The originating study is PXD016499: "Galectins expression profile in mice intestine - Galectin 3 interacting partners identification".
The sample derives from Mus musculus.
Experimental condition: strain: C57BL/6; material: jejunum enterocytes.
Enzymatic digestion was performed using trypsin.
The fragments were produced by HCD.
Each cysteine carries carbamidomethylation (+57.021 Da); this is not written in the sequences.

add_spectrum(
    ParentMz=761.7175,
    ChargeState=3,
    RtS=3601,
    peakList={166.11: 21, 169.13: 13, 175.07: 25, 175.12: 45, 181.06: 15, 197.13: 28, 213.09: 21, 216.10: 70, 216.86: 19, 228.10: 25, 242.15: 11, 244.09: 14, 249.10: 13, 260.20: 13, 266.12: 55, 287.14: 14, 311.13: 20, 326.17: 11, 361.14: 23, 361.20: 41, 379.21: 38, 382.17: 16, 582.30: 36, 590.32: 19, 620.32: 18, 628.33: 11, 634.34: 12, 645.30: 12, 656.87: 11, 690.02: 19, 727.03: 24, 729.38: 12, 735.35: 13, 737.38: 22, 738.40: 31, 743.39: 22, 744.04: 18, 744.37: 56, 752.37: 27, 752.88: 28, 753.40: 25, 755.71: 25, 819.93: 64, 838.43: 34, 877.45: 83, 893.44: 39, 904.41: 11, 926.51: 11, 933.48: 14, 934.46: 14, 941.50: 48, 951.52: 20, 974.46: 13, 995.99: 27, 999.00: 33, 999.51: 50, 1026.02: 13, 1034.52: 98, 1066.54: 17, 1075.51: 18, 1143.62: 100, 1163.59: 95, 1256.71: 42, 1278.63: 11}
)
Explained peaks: y1 +R at 175.12; y2^2 +R at 166.11; y11^2 at 656.87; y12^2 +Y at 738.40; y13^2 +Y at 819.93; y14^2 +D at 877.45; y15^2 +K at 941.50; y16^2 +D at 999.00; y17^2 +A at 1034.52; y17^3 at 690.02; b2 +SQ at 216.10; b3 +A at 287.14; y17-NH3^2 at 1026.02; precursor-H2O^3 at 755.71; y16^2+i at 999.51
Sequence: SQADKDYYQLQAVLEAERR
Confidence: 99%
Precursor mass error: +0.7 ppm
Intensity explained: 34%
Cleavages seen: 9 of 18
Protein's organism: Mus musculus
Measured neutral mass: 2282.131 Da
Probable co-eluting peptide: SSADPDLTFSQDLK, charge 2, m/z 762.36; its peaks: b2 at 175.07; y2 at 260.20; b4 at 361.14; y5 at 590.32; y6 at 737.38; y7 at 838.43; y8 at 951.52; y9 at 1066.54; y10 at 1163.59; y11 at 1278.63